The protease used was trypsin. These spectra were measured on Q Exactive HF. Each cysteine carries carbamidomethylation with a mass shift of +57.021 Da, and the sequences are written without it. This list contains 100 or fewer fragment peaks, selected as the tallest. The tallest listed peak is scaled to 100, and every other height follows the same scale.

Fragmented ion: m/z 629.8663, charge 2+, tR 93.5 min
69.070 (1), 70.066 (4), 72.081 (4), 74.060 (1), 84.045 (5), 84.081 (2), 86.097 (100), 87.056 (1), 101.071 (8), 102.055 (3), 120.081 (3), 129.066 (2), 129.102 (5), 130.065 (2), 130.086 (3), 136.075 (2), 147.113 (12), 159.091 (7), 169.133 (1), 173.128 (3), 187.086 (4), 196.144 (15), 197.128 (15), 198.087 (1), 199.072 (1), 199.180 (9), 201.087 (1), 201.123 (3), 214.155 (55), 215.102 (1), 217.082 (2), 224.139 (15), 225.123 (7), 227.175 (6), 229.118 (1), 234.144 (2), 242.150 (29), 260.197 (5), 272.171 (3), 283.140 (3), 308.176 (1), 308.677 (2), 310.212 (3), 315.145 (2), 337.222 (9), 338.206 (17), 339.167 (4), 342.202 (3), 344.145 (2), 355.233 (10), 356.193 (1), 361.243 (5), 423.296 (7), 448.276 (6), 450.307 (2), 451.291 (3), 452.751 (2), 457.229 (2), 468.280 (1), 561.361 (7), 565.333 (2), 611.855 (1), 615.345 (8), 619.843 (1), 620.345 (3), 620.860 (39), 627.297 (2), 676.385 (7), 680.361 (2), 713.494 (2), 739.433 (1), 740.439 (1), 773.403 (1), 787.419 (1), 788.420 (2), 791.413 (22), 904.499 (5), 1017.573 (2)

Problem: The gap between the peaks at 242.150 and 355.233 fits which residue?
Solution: gap=113.083; residue=leucine or isoleucine (L/I); residue mass=113.084

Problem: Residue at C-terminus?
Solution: Lysine, written K.

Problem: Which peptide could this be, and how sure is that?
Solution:
1) QILIDDLSTIK (0.99)

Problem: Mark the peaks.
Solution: 147.113 is y1 | 260.197 is y2 | 361.243 is y3 | 448.276 is y4 | 561.361 is y5 | 676.385 is y6 | 791.413 is y7 | 904.499 is y8 | 452.751 is y8^2 | 1017.573 is y9 | 242.150 is b2 | 355.233 is b3 | 129.102 is y1-18 | 130.086 is y1-17 | 773.403 is y7-18 | 224.139 is b2-18 | 225.123 is b2-17 | 337.222 is b3-18 | 338.206 is b3-17 | 450.307 is b4-18 | 451.291 is b4-17 | 565.333 is b5-18 | 680.361 is b6-18 | 101.071 is a1 | 214.155 is a2 | 620.860 is parent-18^2 | 173.128 is internal LS-28 | 199.180 is internal IL-28 | 201.123 is internal LS | 227.175 is internal IL | 229.118 is internal ID | 342.202 is internal LID | 344.145 is internal IDD | 457.229 is internal LIDD | 74.060 is T immonium | 84.045 is Q-17 immonium | 84.081 is K-17 immonium | 86.097 is L/I immonium

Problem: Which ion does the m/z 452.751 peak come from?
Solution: mz=452.751; ion=y8^2; description=the last 8 residues (IDDLSTIK), charge 2+

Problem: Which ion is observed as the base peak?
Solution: The peak at m/z 86.097 is the ion L/I immonium, which here means the immonium ion of leucine or isoleucine.